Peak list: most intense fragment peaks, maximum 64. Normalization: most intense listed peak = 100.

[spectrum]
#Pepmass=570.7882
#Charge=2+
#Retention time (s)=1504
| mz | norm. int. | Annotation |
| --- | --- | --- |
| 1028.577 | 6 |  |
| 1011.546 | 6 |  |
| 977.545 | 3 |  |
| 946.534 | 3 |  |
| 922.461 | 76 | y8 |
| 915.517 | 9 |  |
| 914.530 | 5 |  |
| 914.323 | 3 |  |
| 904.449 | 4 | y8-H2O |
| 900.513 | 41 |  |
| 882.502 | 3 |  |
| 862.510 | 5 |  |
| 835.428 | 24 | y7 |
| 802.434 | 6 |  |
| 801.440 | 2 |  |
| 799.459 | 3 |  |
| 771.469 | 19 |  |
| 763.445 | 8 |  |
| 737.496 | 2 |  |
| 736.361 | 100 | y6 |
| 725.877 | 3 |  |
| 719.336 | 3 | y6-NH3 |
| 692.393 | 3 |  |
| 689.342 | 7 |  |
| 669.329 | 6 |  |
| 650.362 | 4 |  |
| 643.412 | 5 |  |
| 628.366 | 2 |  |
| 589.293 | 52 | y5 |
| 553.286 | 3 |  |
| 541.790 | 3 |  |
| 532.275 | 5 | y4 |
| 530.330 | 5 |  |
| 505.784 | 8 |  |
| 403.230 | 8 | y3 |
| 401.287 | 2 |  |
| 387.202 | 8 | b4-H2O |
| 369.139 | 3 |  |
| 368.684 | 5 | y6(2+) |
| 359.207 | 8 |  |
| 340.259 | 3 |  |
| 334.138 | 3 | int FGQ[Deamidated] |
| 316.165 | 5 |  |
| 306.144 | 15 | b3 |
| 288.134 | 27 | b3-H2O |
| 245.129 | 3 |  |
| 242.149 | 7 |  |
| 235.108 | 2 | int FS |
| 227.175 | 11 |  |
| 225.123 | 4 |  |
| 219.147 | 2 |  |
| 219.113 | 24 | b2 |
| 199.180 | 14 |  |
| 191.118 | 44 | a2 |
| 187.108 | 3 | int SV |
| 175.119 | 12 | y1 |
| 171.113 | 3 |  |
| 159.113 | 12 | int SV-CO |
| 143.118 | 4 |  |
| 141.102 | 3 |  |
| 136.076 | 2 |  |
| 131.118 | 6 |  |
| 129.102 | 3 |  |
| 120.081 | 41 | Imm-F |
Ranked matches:
1) AFSVFGQ[Deamidated]VER | 0.99
Calculated monoisotopic mass: 1139.5611 Da
Precursor mass error: +0.6 ppm
Cleavages seen: 7 of 9
Protein: Non-POU domain-containing octamer-binding protein (NONO, Q15233)
Observed mass: 1139.562 Da

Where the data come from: Sample organism: Homo sapiens. Sample details: run type: fraction series; strain: HEK293; material: cells; fraction: 11. Fragmentation | HCD.